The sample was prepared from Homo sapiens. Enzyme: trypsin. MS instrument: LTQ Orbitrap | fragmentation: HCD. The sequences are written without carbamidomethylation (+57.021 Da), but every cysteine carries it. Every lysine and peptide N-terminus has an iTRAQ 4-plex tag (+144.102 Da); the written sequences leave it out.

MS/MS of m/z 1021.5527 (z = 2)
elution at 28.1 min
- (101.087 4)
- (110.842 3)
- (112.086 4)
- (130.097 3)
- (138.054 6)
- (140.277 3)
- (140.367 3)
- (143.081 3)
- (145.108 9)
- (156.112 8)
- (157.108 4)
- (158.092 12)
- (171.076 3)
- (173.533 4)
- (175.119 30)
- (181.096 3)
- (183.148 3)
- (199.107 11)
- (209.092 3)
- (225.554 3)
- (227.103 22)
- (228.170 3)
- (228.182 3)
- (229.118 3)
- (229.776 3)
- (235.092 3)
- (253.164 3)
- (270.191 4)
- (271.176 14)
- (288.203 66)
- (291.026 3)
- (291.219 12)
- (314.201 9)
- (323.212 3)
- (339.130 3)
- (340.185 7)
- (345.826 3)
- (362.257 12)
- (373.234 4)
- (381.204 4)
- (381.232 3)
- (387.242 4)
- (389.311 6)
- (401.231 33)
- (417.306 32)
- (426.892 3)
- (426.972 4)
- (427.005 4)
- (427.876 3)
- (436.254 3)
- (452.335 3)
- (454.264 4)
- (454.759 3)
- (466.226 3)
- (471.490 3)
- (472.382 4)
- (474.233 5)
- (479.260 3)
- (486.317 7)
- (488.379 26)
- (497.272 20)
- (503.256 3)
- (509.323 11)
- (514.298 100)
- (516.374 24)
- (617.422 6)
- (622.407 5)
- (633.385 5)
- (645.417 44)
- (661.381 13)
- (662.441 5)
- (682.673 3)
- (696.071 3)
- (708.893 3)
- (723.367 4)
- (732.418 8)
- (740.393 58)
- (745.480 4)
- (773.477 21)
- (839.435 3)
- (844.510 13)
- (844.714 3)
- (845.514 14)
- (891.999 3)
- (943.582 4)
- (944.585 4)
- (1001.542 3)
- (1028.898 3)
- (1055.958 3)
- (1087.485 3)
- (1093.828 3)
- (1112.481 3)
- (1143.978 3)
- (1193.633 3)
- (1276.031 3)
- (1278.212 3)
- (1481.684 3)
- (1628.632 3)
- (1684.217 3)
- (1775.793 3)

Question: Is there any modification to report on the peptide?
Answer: No, none.

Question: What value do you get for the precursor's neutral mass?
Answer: The m/z less the proton mass (1.00728), all multiplied by 2, is 2041.091 Da.

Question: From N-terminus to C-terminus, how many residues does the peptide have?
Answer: It has 15 residues.

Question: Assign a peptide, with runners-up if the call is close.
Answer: KVEQAVETEPEPELR
Chance of being right: 0.99

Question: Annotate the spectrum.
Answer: 112.086 = immonium R-NH3 | 145.108 = tag ion | 157.108 = y1-H2O+ | 158.092 = y1-NH3+ | 175.119 = y1+ | 199.107 = int(EP-CO) | 209.092 = int(EP-H2O) | 227.103 = int(EP) | 229.118 = int(VE) | 270.191 = y2-H2O+ | 271.176 = y2-NH3+ | 288.203 = y2+ | 340.185 = int(PEL) | 389.311 = a1+ | 417.306 = b1+ | 488.379 = a2+ | 497.272 = y4-NH3+ | 514.298 = y4+ | 516.374 = b2+ | 617.422 = a3+ | 645.417 = b3+ | 723.367 = y6-NH3+ | 740.393 = y6+ | 745.480 = a4+ | 773.477 = b4+ | 844.510 = b5+ | 845.514 = b5+ M+1 | 943.582 = b6+ | 944.585 = b6+ M+1

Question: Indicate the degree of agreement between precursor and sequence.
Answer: The error is -1.3 ppm relative to the theoretical m/z of 1021.5540.

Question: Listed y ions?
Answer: y1, y2, y4 and y6.